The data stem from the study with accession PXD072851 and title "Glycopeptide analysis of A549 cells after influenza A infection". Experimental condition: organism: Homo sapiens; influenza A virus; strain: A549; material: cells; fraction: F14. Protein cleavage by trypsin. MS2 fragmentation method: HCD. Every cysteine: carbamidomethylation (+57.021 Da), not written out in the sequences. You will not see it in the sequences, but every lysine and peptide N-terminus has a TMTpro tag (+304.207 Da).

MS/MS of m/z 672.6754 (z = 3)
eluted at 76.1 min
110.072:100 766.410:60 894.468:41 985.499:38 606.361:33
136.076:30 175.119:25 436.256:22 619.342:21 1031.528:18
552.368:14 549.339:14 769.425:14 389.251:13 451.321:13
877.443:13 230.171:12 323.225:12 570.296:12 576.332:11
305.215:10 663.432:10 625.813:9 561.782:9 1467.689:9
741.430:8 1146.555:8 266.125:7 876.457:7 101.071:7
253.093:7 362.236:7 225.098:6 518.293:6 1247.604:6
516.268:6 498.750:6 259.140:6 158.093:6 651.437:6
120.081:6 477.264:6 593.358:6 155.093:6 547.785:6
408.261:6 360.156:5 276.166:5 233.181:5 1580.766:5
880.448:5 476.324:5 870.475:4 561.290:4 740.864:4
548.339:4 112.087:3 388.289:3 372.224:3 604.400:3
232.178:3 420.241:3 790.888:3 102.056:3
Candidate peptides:
  MLGYTDHQFTELTR 99%
Precursor mass error: -3.1 ppm; Share of listed intensity explained: 79%; Bonds covered: 13 of 13; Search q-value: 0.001; Organism: Homo sapiens; Specificity: one end was not made by the enzyme; Stretches of unproven order: none
Interpreted peaks: 175.119: y1; 276.166: y2; 389.251: y3; 518.293: y4; 619.342: y5; 766.410: y6; 894.468: y7; 1031.528: y8; 516.268: y8²⁺; 1146.555: y9; 1247.604: y10; 1467.689: y12; 1580.766: y13; 790.888: y13²⁺; 436.256: b1; 549.339: b2; 606.361: b3; 769.425: b4; 870.475: b5; 985.499: b6; 561.782: b7²⁺; 625.813: b8²⁺; 158.093: y1-NH3; 259.140: y2-NH3; 372.224: y3-NH3; 876.457: y7-H2O; 877.443: y7-NH3; 740.864: b10-H2O²⁺; 408.261: a1; 741.430: a4; 225.098: int DH-CO; 253.093: int DH; 266.125: int HQ; 101.071: Q immonium; 102.056: E immonium; 110.072: H immonium; 112.087: R-NH3 immonium; 120.081: F immonium; 136.076: Y immonium; 305.215: tag ion